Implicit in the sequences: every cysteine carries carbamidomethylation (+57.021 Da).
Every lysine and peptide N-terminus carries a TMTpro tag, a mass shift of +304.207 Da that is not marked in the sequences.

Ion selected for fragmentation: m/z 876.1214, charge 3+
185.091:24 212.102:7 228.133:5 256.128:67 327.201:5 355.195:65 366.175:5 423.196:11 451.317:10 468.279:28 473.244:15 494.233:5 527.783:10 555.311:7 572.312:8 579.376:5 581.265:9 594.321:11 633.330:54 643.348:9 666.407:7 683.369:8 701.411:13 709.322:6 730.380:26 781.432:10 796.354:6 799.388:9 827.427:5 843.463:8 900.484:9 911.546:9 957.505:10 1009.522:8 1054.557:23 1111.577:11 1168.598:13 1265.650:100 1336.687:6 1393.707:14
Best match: S(ph)VIDPIPAPVGDSNVDSGAK (60%)
Fragment ions:
m/z 451.317: y1
m/z 579.376: y3
m/z 666.407: y4
m/z 781.432: y5
m/z 799.388: b4
m/z 1009.522: b6
m/z 701.411: b4-H3PO4
m/z 911.546: b6-H3PO4
m/z 843.463: parent-H3PO4(3+)

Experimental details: Recorded for this sample: fraction: 6. Peptides were produced with trypsin as the protease. Fragmentation technique: HCD.